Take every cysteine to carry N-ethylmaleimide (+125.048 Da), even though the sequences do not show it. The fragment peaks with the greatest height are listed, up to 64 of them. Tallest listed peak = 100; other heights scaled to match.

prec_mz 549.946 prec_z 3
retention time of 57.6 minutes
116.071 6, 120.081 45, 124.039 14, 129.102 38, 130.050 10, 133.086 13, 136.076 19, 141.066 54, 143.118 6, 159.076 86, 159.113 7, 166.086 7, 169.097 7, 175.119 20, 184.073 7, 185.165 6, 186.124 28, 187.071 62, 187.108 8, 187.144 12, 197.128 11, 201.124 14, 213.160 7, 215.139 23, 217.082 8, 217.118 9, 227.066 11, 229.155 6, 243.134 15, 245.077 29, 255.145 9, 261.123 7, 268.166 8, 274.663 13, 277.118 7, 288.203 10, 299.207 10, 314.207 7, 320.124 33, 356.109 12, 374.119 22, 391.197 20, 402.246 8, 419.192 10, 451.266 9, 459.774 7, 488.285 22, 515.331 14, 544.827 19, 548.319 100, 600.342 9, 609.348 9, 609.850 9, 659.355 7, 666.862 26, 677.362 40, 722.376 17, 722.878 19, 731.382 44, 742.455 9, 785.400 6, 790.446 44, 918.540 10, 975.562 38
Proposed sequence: GEEDEIGKIEPYIR - secure, 99%
Modified residues: none | Chemical formula: C72H114N18O26 | Monoisotopic mass: 1646.8152 Da | Backbone bonds with an ion: 12 of 13 | From protein: Transthyretin-like family protein (ttr-17, Q9XWL1) | Location: 71-84 | Organism: Caenorhabditis elegans | Precursor neutral mass: 1646.816 Da | Peptide ends: one end was not made by the enzyme | Order not fixed by the main ion series: G1-E2
Explained peaks: 136.08 = immonium Y, 159.08 = a2, 175.12 = y1, 186.12 = GK internal, 187.07 = b2, 215.14 = EI-CO internal, 217.08 = ED-CO internal, 227.07 = ED-H2O internal, 243.13 = EI internal, 245.08 = ED internal, 261.12 = PY internal, 274.66 = y4^2, 288.20 = y2, 299.21 = IGK internal, 356.11 = EED-H2O internal, 374.12 = EED internal, 451.27 = y3, 459.77 = y7^2, 488.29 = y8^2, 544.83 = y9^2, 548.32 = y4, 600.34 = y10-H2O^2, 609.35 = y10^2, 609.85 = y10^2 M+1, 659.36 = y5-H2O, 666.86 = y11^2, 677.36 = y5, 722.38 = y12-H2O^2, 722.88 = y12-H2O^2 M+1, 731.38 = y12^2, 790.45 = y6, 918.54 = y7, 975.56 = y8

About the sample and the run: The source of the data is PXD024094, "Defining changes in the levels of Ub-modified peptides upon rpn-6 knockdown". The analysed material came from Caenorhabditis elegans. Sample conditions: material: whole worms; genotype: wild type; time: day 5 of adulthood; extract: diGly (K-ε-GG) peptide enrichment; treatment: vector RNAi (control). Proteins were digested with trypsin. How were the spectra acquired? On Q Exactive HF, using HCD.